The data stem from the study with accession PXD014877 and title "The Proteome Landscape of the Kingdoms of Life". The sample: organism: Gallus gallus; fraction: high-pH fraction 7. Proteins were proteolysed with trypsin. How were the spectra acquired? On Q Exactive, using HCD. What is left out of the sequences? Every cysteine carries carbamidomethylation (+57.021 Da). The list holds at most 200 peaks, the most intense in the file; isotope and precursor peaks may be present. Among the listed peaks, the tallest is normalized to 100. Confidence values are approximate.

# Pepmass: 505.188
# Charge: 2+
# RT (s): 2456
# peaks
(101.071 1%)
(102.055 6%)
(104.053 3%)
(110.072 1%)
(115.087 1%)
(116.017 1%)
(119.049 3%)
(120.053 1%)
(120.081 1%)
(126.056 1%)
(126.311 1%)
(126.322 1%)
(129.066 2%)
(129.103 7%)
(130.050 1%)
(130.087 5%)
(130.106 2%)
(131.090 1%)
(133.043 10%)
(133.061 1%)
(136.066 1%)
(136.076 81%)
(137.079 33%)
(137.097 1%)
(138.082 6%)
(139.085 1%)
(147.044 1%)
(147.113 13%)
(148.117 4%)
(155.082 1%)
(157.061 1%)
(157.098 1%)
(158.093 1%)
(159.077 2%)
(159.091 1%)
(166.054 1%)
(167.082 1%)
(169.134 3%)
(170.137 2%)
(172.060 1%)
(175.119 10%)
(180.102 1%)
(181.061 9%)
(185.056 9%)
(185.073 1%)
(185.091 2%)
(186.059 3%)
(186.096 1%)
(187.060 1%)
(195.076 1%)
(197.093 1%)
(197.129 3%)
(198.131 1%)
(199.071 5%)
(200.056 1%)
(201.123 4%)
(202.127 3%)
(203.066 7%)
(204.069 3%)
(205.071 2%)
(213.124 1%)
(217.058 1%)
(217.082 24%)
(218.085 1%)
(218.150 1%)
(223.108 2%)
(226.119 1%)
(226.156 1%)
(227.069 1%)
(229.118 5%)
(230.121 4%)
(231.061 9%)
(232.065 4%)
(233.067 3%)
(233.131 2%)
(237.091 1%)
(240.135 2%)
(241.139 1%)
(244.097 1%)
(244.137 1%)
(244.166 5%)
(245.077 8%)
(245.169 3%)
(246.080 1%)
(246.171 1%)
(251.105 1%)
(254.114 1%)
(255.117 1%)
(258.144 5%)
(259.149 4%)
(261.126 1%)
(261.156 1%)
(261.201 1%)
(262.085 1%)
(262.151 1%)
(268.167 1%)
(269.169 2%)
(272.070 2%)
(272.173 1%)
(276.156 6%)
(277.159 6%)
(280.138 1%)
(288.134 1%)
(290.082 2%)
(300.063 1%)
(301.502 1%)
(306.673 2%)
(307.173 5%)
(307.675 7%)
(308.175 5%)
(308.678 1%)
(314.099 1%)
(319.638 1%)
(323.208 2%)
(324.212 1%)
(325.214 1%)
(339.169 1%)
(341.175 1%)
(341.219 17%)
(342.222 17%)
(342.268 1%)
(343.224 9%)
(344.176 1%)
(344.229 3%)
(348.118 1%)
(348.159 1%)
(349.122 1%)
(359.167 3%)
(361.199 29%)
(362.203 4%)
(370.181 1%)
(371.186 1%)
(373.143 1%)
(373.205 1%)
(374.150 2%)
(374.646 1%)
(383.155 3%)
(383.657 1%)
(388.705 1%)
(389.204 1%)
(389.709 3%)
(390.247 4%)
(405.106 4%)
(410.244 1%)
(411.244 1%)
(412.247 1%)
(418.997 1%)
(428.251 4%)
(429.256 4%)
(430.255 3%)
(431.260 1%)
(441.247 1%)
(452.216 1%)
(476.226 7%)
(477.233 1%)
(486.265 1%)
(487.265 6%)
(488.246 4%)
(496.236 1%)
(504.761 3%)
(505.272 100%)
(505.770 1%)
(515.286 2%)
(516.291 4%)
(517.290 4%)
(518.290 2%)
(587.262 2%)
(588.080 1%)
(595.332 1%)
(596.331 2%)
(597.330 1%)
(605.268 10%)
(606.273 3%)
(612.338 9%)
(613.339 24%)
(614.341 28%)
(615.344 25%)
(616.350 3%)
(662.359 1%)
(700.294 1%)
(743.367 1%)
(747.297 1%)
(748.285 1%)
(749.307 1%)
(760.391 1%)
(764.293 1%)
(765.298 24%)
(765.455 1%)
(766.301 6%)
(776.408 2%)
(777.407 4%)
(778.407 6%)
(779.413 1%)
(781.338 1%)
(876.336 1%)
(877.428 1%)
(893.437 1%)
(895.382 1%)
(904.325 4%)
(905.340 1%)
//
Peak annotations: 175.119 y1 | 361.199 y2 | 476.226 y3 | 605.268 y4 | 765.298 y5 | 383.155 y5²⁺ | 245.077 b2 | 405.106 b3 | 158.093 y1-NH3 | 344.176 y2-NH3 | 587.262 y4-H2O | 374.150 y5-H2O²⁺ | 876.336 y6-H2O | 227.069 b2-H2O | 217.082 a2 | 102.055 immonium E | 133.043 immonium C(cam) | 159.091 immonium W | 218.085 a2+i | 246.080 b2+i | 362.203 y2+i | 383.657 y5²⁺+i | 477.233 y3+i | 606.273 y4+i | 766.301 y5+i
Interpretation: DECEDWR, near certain
Mods: only the fixed ones
Formula: C40H56N12O17S
Calculated monoisotopic mass: 1008.3607 Da
Measured neutral mass: 1008.361 Da